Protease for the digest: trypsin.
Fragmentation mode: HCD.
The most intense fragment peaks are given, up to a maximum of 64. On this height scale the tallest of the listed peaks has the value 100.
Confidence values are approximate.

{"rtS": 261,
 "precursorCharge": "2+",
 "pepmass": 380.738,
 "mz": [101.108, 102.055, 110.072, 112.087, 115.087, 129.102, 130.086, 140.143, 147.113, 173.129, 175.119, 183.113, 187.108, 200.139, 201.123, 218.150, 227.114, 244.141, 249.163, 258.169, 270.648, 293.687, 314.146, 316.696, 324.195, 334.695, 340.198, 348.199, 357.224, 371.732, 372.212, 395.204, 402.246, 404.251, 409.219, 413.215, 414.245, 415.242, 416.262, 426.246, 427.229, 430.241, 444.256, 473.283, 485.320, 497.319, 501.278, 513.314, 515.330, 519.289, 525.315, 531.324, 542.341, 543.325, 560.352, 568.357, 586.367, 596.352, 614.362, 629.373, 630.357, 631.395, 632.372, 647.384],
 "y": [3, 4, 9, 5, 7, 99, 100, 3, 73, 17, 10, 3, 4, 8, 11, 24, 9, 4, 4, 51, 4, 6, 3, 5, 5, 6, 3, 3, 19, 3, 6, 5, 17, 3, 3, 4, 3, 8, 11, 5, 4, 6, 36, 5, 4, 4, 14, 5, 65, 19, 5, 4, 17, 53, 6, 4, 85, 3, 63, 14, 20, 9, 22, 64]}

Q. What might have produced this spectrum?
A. ISRSVAK (99%)

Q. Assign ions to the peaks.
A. 101.108: imm. K, 112.087: imm. R-NH3, 129.102: y1-H2O, 130.086: y1-NH3, 147.113: y1, 173.129: a2, 183.113: b2-H2O, 187.108: int. SV, 200.139: y2-H2O, 201.123: b2, 218.150: y2, 244.141: int. SR, 324.195: y6^2, 340.198: b3-NH3, 357.224: b3, 371.732: parent-H2O^2, 404.251: y4, 414.245: int. RSVA, 416.262: a4, 426.246: b4-H2O, 427.229: b4-NH3, 430.241: int. SRSV, 444.256: b4, 515.330: a5, 525.315: b5-H2O, 542.341: y5-H2O, 543.325: b5, 560.352: y5, 586.367: a6, 596.352: b6-H2O, 614.362: b6, 629.373: y6-H2O, 630.357: y6-NH3, 647.384: y6

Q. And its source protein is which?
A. GDP-mannose 4,6 dehydratase (Gmds, Q8K0C9), residues 223 to 229.

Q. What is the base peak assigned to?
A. The peak at m/z 130.086 is y1-NH3: the last residue (K), charge 1+ after loss of ammonia.

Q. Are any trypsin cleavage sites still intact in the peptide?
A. Cleavage was missed after R3, for a total of 1.

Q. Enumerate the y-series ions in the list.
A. y1, y2, y4, y5 and y6.